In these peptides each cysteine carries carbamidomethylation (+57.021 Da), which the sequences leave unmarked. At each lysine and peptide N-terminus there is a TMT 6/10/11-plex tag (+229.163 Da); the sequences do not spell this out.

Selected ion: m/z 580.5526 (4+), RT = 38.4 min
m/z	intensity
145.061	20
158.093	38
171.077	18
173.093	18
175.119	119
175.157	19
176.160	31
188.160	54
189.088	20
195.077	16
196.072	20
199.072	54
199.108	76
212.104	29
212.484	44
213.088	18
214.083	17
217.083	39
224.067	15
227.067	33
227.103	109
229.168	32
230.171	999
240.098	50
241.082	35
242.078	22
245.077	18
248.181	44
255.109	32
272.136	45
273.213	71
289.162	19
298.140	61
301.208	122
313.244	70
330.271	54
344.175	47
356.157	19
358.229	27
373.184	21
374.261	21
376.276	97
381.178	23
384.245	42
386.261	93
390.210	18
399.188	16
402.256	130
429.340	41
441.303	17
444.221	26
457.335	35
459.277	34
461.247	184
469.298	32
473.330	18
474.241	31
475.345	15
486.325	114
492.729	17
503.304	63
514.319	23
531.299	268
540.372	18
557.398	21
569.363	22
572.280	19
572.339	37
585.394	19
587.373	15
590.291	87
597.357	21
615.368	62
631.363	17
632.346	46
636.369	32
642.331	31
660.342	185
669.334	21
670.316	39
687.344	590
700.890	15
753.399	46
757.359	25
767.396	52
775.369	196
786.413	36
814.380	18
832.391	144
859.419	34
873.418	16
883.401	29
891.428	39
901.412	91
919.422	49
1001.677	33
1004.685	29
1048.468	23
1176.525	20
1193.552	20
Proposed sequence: ATEEDGSEQKVPEATNR
Est. probability: 99%
Modifications: only the fixed ones | Calculated monoisotopic mass: 2318.1756 Da | Precursor error: +2.5 ppm | Explained intensity: 78% | Cleavages seen: 16 of 16 | Protein match: Antithrombin-III (Serpinc1, P32261) | Residues: 63-79 | Species: Mus musculus
Peak assignments:
* 175.12 = y1
* 289.16 = y2
* 390.21 = y3
* 461.25 = y4
* 590.29 = y5
* 687.34 = y6
* 344.18 = y6^2
* 786.41 = y7
* 572.34 = y8^2
* 636.37 = y9^2
* 700.89 = y10^2
* 301.21 = b1
* 402.26 = b2
* 531.30 = b3
* 660.34 = b4
* 775.37 = b5
* 832.39 = b6
* 919.42 = b7
* 1048.47 = b8
* 1176.53 = b9
* 767.40 = b10^2
* 158.09 = y1-17
* 272.14 = y2-17
* 373.18 = y3-17
* 444.22 = y4-17
* 572.28 = y5-18
* 669.33 = y6-18
* 670.32 = y6-17
* 384.25 = b2-18
* 642.33 = b4-18
* 757.36 = b5-18
* 814.38 = b6-18
* 901.41 = b7-18
* 273.21 = a1
* 374.26 = a2
* 503.30 = a3
* 632.35 = a4
* 891.43 = a7
* 145.06 = int(GS)
* 173.09 = int(AT)
* 189.09 = int(SE-28)
* 199.07 = int(SE-18)
* 199.11 = int(PE-28)
* 217.08 = int(SE)
* 227.07 = int(ED-18)
* 227.10 = int(PE)
* 245.08 = int(ED)
* 298.14 = int(PEA)
* 399.19 = int(PEAT)
* 429.34 = int(KV-28)
* 457.34 = int(KV)
* 486.33 = int(QK)
* 585.39 = int(QKV)
* 597.36 = int(EQK-18)
* 615.37 = int(EQK)
* 230.17 = cleaved tag

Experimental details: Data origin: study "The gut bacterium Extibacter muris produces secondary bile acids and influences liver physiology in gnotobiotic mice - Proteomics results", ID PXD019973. Source species: Mus musculus. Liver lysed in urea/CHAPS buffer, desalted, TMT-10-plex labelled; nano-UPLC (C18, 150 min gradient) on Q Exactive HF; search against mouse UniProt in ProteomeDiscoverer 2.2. Experimental condition: material: liver. The protease used was trypsin. Which instrument? Q Exactive HF.